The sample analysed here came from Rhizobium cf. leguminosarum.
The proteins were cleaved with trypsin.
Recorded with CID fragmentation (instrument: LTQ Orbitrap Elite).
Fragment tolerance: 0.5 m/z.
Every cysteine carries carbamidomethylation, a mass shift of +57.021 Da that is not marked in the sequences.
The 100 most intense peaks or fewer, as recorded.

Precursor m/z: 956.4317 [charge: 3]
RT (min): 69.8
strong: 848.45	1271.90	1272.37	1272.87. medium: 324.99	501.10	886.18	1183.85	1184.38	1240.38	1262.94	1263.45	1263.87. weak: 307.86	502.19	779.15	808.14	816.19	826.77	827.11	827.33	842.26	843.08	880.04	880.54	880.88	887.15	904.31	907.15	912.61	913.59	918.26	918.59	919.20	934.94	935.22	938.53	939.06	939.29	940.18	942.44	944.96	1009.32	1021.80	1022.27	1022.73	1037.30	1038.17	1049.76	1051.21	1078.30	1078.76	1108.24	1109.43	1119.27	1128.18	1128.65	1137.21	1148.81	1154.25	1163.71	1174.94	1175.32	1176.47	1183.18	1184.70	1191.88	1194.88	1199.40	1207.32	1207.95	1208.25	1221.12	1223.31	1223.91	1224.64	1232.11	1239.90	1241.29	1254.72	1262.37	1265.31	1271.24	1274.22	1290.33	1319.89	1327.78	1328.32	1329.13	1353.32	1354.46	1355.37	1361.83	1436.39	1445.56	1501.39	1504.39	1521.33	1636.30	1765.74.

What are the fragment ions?
  907.15 y8+
  1272.37 y22++
  848.45 y22+++
  886.18 y23+++
  324.99 b3+
  1184.38 b20++
  1290.33 b22++
  1262.94 y22-H2O++

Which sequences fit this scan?
NPIPPTM[Oxidation]WSYNDAVQDDKYDPDAAK
Conf.: near certain

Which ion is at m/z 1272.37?
Assignment for m/z 1272.37: y22++, i.e. the last 22 residues (PPTMWSYNDAVQDDKYDPDAAK), charge 2+.

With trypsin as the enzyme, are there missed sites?
1 (after K18).

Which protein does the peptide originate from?
ABC transporter substrate-binding protein (EHI47_07600, A0A444I6Y0, Rhizobium leguminosarum), residues 332 to 356 (shared; other genes: 5).